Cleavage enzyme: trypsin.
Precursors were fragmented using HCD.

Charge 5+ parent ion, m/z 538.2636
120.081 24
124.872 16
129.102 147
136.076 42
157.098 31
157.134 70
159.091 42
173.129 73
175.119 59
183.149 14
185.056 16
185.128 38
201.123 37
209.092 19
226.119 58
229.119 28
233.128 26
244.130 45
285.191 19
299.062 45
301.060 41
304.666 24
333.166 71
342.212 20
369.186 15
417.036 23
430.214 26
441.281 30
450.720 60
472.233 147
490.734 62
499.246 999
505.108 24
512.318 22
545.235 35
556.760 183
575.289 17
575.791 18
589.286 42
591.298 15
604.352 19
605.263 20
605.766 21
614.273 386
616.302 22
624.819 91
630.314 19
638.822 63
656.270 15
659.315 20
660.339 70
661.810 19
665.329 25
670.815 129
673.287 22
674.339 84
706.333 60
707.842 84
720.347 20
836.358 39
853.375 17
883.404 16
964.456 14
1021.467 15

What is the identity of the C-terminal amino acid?
Arginine (R).

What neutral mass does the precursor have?
2686.282 Da, which is the difference m/z − 1.00728 multiplied by 5.

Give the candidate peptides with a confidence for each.
- DKWDQYKGVGVALDDPYENYRR [very high]

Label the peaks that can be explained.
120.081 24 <?>
124.872 16 <?>
129.102 147 <int(GV-CO)>
136.076 42 <Y immonium>
157.098 31 <int(GV)>
157.134 70 <int(AL-CO)>
159.091 42 <W immonium>
173.129 73 <?>
175.119 59 <y1>
183.149 14 <?>
185.056 16 <?>
185.128 38 <int(AL)>
201.123 37 <int(LD-CO)>
209.092 19 <?>
226.119 58 <b2-H2O>
229.119 28 <int(LD)>
233.128 26 <?>
244.130 45 <b2>
285.191 19 <int(KGV)>
299.062 45 <?>
301.060 41 <?>
304.666 24 <y4++>
333.166 71 <y7+++>
342.212 20 <int(KGVG)>
369.186 15 <y5++>
417.036 23 <?>
430.214 26 <?>
441.281 30 <?>
450.720 60 <y6++>
472.233 147 <?>
490.734 62 <y7-NH3++>
499.246 999 <y7++>
505.108 24 <?>
512.318 22 <?>
545.235 35 <b4>
556.760 183 <y8++>
575.289 17 <y15+++>
575.791 18 <?>
589.286 42 <b10++>
591.298 15 <y4-NH3>
604.352 19 <?>
605.263 20 <y9-H2O++>
605.766 21 <y9-NH3++>
614.273 386 <y9++>
616.302 22 <?>
624.819 91 <?>
630.314 19 <?>
638.822 63 <b11++>
656.270 15 <b5-NH3>
659.315 20 <?>
660.339 70 <?>
661.810 19 <y10-H2O++>
665.329 25 <b12-H2O++>
670.815 129 <y10++>
673.287 22 <b5>
674.339 84 <b12++>
706.333 60 <y11++>
707.842 84 <?>
720.347 20 <y5-NH3>
836.358 39 <b6>
853.375 17 <?>
883.404 16 <y6-NH3>
964.456 14 <b7>
1021.467 15 <b8>

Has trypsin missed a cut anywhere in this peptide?
Cleavage did not occur after K2, K7 and R21; the total is 3.

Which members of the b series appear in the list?
b2, b4, b5, b6, b7, b8, b10, b11 and b12.

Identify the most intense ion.
The signal at m/z 499.246 corresponds to y7++, namely the last 7 residues (PYENYRR), charge 2+.

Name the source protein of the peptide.
Calcium homeostasis endoplasmic reticulum protein (CHERP, Q8IWX8), residues 878 to 899.